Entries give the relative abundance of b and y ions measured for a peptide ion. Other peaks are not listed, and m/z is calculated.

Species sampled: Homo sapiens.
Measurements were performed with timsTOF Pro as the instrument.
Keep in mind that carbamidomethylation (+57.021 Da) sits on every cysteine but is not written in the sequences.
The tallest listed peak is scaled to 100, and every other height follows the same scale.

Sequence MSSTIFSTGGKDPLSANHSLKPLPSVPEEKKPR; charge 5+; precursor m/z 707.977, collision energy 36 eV
ion 272.172: 72.7 y2
ion 442.253: 100.0 y7²⁺
ion 528.362: 44.4 y4
ion 583.830: 84.6 y10²⁺
ion 657.404: 97.4 y5
ion 688.898: 86.3 y12²⁺
ion 883.500: 73.5 y7
ion 921.533: 81.2 y16²⁺
ion 1016.494: 57.3 b20²⁺
ion 1069.600: 53.9 y9
ion 1568.803: 7.7 b30²⁺

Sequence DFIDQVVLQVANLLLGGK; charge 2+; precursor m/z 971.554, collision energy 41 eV
ion 374.240: 100.0 y4
ion 718.341: 57.6 b6
ion 785.488: 40.7 y8
ion 817.409: 33.9 b7
ion 1012.615: 37.3 y10

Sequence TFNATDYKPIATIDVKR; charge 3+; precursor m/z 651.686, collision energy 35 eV
ion 249.123: 39.6 b2
ion 315.700: 100.0 y5²⁺
ion 363.166: 86.6 b3
ion 402.282: 58.2 y3
ion 434.203: 49.2 b4
ion 506.811: 61.2 y9²⁺
ion 517.309: 62.7 y4
ion 630.393: 65.7 y5
ion 652.390: 74.6 y11²⁺
ion 709.904: 64.9 y12²⁺
ion 731.441: 62.0 y6
ion 760.428: 65.7 y13²⁺
ion 802.478: 58.2 y7
ion 813.341: 40.3 b7
ion 852.968: 74.6 y15²⁺
ion 915.562: 75.4 y8
ion 1012.615: 38.1 y9
ion 1140.710: 19.4 y10
ion 1222.610: 23.1 b11

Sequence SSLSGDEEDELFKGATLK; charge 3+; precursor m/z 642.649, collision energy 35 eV
ion 375.187: 100.0 b4
ion 561.314: 83.7 y10²⁺
ion 690.356: 69.9 y12²⁺
ion 764.466: 36.6 y7
ion 776.380: 82.9 y14²⁺
ion 819.896: 69.9 y15²⁺
ion 1006.593: 36.6 y9
ion 1121.620: 90.2 y10

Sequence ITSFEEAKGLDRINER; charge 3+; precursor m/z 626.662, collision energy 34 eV
ion 550.812: 16.9 y9²⁺
ion 586.331: 87.4 y10²⁺
ion 650.852: 100.0 y11²⁺
ion 715.373: 78.9 y12²⁺
ion 788.908: 63.2 y13²⁺
ion 802.417: 47.6 y6
ion 832.424: 51.8 y14²⁺
ion 882.947: 77.1 y15²⁺

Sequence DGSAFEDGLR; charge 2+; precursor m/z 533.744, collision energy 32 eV
ion 345.224: 34.8 y3
ion 460.251: 100.0 y4
ion 589.294: 81.5 y5
ion 736.362: 55.1 y6
ion 807.400: 20.7 y7
ion 894.432: 31.3 y8